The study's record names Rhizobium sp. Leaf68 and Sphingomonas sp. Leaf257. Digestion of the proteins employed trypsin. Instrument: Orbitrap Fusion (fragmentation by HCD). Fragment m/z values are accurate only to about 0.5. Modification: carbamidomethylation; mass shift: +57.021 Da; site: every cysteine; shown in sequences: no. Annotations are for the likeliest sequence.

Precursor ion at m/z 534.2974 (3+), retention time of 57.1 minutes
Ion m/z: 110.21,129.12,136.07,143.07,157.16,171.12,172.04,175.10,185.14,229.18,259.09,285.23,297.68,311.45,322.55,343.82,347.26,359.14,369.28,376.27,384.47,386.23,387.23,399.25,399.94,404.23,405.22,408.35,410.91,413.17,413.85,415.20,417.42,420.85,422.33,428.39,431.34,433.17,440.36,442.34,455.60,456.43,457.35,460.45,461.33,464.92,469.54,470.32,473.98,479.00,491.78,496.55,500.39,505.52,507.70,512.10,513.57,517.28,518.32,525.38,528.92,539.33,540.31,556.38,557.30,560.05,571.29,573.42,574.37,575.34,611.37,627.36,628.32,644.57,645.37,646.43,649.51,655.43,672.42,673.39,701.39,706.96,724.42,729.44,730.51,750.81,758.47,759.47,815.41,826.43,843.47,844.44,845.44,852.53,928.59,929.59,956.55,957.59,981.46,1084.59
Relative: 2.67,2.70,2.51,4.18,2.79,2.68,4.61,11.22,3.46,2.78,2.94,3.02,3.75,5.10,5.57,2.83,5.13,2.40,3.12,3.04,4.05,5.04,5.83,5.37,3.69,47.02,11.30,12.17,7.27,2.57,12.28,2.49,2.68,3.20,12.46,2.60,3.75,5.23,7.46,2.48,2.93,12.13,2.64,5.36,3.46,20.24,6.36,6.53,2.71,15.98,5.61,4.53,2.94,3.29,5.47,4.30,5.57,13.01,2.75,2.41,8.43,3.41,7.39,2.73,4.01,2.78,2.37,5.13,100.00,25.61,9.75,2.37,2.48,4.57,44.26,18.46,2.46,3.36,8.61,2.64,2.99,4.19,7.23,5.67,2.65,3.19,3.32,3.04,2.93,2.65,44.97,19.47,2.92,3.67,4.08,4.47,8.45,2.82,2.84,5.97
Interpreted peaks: y_1-H2O 157.16 | b_2-H2O 171.12 | y_1 175.10 | y_2-NH3 229.18 | y_3 347.26 | y_4-H2O 386.23 | y_4-NH3 387.23 | y_4 404.23 | y_4 M+1 405.22 | b_8^2 422.33 | y_10-H2O^2 456.43 | b_9^2 479.00 | y_5 517.28 | y_5 M+1 518.32 | y_6 574.37 | y_6 M+1 575.34 | y_7 645.37 | y_7 M+1 646.43 | b_6 672.42 | b_6 M+1 673.39 | y_14^2 706.96 | b_7 729.44 | b_7 M+1 730.51 | y_8 758.47 | b_8 843.47 | b_8 M+1 844.44 | y_10 929.59 | b_9 956.55 | b_9 M+1 957.59 | b_11 1084.59
Peptide call: TSDRLVGNLAGLGTAR [99%]
Mods: none
Molecular formula: C66H117N23O23
Precursor error: +0.7 ppm
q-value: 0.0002
Protein match: Signal recognition particle receptor FtsY (ftsY, A0A147I0V5)
Protein positions: 18-33
Neutral mass: 1599.870 Da
Residues the ladder does not order: T1-S2, D3-V6, T14-A15